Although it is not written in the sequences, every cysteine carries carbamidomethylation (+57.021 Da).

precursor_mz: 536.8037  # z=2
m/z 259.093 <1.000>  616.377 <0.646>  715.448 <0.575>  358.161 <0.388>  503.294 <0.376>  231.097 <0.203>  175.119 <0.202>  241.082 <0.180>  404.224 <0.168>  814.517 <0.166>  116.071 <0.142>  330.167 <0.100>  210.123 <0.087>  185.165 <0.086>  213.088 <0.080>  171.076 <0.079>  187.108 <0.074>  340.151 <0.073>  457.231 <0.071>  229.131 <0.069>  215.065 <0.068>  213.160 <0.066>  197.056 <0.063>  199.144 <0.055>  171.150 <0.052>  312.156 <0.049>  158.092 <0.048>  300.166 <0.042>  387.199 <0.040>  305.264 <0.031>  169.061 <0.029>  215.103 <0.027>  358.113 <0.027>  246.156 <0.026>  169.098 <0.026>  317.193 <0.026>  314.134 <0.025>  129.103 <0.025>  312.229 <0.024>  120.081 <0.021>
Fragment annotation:
116.071	a1
158.092	y1-NH3
169.098	int. VS-H2O
171.150	int. VV-CO
175.119	y1
185.165	int. VI-CO
187.108	int. VS
199.144	int. VV
213.160	int. VI
215.103	int. DV
229.131	y2-NH3
231.097	a2
241.082	b2-H2O
246.156	y2
259.093	b2
300.166	y3-NH3
312.229	int. VVI
317.193	y3
330.167	a3
340.151	b3-H2O
358.161	b3
387.199	y4-NH3
404.224	y4
457.231	b4
503.294	y5
616.377	y6
715.448	y7
814.517	y8
Putative IDs:
1) [Acetyl]-TDVVIVSAAR [99%]
Chemical formula: C46H81N13O16
Calculated monoisotopic mass: 1071.5924 Da
Error: +0.4 ppm
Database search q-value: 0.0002
Species: Cupriavidus necator
Measured neutral mass: 1071.593 Da
Order not fixed by the main ion series: T1-D2

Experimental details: Material from Cupriavidus necator H16 was analysed. Conditions of this sample: strain: Re2058/pCB113 (derived from H16); material: promoter pull-down eluate from crude protein extract; medium: mineral salts medium with canola oil and urea; treatment: promoter DNA pull-down. Protease: trypsin. Note that the instrument was Q Exactive HF. Where isotope peaks gave a fragment's charge, it was converted to its singly charged m/z.